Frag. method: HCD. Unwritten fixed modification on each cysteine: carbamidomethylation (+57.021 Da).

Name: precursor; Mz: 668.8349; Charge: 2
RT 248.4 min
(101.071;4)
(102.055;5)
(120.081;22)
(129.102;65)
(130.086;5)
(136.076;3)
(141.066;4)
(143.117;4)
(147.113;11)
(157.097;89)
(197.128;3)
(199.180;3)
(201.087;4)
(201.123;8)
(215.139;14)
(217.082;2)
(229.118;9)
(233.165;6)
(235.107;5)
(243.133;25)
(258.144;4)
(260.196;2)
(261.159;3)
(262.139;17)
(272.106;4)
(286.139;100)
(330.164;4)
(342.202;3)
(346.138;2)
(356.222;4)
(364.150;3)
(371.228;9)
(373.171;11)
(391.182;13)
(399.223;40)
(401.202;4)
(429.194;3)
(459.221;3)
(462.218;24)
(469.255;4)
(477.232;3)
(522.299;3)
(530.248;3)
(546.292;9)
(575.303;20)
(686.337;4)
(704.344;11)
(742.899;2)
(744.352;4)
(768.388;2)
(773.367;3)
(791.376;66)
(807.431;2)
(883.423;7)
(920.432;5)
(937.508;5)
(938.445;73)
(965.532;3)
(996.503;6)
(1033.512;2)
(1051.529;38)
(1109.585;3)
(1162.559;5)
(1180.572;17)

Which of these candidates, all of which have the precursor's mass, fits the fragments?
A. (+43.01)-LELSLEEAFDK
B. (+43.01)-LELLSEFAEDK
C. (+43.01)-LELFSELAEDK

The answer is (+43.01)-LELFSELAEDK, option C.

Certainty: 99%
Assignments: 102.055 (imm(E)), 120.081 (imm(F)), 129.102 (a1), 130.086 (y1-NH3), 147.113 (y1), 157.097 (b1), 201.087 (int. AE), 215.139 (int. EL-CO), 217.082 (int. SE), 233.165 (int. LF-CO), 235.107 (int. FS), 243.133 (int. EL), 258.144 (a2), 261.159 (int. LF), 262.139 (y2), 286.139 (b2), 330.164 (int. SEL), 346.138 (int. FSE-H2O), 364.150 (int. FSE), 371.228 (a3), 373.171 (y3-H2O), 391.182 (y3), 399.223 (b3), 401.202 (int. SELA), 429.194 (int. LAED), 462.218 (y4), 477.232 (int. ELFS), 546.292 (b4), 575.303 (y5), 686.337 (y6-H2O), 704.344 (y6), 744.352 (b6-H2O), 773.367 (y7-H2O), 791.376 (y7), 920.432 (y8-H2O), 938.445 (y8), 1033.512 (y9-H2O), 1051.529 (y9), 1162.559 (y10-H2O), 1180.572 (y10)